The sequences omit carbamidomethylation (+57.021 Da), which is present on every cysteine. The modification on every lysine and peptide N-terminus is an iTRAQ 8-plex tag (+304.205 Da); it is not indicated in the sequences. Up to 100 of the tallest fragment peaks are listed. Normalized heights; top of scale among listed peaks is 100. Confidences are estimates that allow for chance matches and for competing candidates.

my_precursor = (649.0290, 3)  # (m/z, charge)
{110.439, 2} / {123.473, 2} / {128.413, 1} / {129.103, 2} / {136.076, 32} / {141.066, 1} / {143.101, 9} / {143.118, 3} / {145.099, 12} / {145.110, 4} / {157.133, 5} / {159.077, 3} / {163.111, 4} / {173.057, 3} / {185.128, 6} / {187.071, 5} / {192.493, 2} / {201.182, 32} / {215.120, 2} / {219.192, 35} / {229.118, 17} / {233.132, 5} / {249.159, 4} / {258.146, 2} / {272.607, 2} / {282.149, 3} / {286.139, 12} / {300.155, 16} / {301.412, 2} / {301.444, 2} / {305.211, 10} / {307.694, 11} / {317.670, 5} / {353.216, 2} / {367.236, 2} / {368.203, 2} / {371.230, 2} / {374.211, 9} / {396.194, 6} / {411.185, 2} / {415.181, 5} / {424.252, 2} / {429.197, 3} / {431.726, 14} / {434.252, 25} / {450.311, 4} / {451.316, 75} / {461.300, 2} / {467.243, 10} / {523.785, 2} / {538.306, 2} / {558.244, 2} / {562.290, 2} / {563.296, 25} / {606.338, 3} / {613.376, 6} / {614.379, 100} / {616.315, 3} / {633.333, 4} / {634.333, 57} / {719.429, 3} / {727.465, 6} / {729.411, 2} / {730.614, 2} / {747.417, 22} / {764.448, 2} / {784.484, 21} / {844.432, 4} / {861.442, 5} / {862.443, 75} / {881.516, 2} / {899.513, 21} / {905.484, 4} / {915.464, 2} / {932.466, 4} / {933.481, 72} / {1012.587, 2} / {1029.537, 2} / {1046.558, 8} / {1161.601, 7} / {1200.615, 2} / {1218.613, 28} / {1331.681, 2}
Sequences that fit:
#1 EEALDALDGLYK, confident, 99%
Modifications: only the fixed ones; Theoretical neutral mass: 1944.0665 Da; Mass error: -0.7 ppm; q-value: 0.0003; Protein's organism: Penaeus vannamei; Precursor neutral mass: 1944.065 Da
Marked peaks:
451.316	y1
614.379	y2
307.694	y2²⁺
727.465	y3
784.484	y4
899.513	y5
1012.587	y6
434.252	b1
563.296	b2
634.333	b3
747.417	b4
862.443	b5
933.481	b6
1046.558	b7
1161.601	b8
1218.613	b9
729.411	b4-H2O
844.432	b5-H2O
915.464	b6-H2O
606.338	a3
905.484	a6
157.133	int(AL-CO)
159.077	int(DA-CO)
173.057	int(DG)
185.128	int(AL)
187.071	int(DA)
229.118	int(LD)
286.139	int(LDG)
300.155	int(ALD)
415.181	int(DALD)
429.197	int(EALD)
136.076	immonium Y
305.211	cleaved tag

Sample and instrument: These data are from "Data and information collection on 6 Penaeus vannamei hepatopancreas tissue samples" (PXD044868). The sample derives from Penaeus vannamei. Sample details: material: hepatopancreas; treatment: white spot syndrome virus infection; time: 12 h post infection. Proteolysis was carried out with trypsin. These spectra were measured on Q Exactive HF.